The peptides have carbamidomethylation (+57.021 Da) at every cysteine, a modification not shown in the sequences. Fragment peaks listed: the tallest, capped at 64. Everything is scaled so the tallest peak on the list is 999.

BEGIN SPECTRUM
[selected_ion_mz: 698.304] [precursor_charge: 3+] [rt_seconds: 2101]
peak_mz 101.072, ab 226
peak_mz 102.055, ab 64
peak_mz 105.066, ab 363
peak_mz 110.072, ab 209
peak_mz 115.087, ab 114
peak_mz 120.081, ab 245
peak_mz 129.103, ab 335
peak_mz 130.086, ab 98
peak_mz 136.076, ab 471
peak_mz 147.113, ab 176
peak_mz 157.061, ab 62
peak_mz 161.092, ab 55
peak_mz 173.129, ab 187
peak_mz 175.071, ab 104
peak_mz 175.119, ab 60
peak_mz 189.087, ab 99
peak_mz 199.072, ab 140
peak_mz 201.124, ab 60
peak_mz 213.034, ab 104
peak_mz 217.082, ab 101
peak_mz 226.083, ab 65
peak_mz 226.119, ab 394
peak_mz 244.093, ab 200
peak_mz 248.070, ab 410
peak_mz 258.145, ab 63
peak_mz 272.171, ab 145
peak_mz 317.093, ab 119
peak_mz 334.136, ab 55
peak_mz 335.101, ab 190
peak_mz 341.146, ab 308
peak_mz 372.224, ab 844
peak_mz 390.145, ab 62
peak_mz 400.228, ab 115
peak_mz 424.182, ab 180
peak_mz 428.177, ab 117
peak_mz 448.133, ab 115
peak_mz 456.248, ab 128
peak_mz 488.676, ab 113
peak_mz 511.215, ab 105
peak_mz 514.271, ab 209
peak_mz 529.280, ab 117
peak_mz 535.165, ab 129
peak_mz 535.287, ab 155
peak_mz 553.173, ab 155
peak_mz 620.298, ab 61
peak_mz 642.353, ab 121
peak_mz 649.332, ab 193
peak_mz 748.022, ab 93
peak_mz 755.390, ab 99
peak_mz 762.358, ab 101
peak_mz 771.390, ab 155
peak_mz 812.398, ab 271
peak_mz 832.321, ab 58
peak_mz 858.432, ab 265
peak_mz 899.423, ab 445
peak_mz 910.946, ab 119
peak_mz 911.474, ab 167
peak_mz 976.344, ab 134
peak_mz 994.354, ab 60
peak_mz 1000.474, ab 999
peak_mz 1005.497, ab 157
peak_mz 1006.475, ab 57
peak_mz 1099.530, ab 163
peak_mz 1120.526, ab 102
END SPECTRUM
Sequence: SCSMSPQDTVTSYNYPQK [0.99]
Modifications: only the fixed ones
Monoisotopic mass: 2091.8878 Da
Share of listed intensity explained: 65%
Backbone bonds with an ion: 11 of 17
Order not fixed by the main ion series: S1-C2, M4-S5, P6-T9, P16-Q17
Identified fragments: 1000.474 = y8 | 372.224 = y3 | 136.076 = imm. Y | 899.423 = y7 | 248.070 = b2 | 226.119 = PQ internal | 129.103 = y1-H2O | 341.146 = PQD internal | 812.398 = y6 | 101.072 = imm. Q | 244.093 = QD internal | 649.332 = y5 | 335.101 = b3 | 173.129 = TV-CO internal | 147.113 = y1 | 1099.530 = y9 | 553.173 = b5 | 535.287 = y4 | 199.072 = DT-H2O internal | 976.344 = b9-H2O | 535.165 = b5-H2O | 317.093 = b3-H2O | 428.177 = SPQD internal | 448.133 = b4-H2O | 217.082 = DT internal | 762.358 = y13-NH3 2+ | 189.087 = TS internal | 130.086 = y1-NH3 | 258.145 = y2-NH3 | 201.124 = TV internal | 994.354 = b9 | 161.092 = TS-CO internal

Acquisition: The sample is from Homo sapiens. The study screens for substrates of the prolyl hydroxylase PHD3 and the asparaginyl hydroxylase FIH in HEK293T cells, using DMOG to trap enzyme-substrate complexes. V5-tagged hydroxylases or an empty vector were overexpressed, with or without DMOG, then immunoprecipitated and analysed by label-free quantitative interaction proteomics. Sample conditions: strain: HEK293T; medium: DMEM with 10% fetal calf serum and 2 mM glutamine; method: Q Exactive, HCD, label-free. Proteins were cut into peptides with trypsin. Peptides were fragmented with HCD.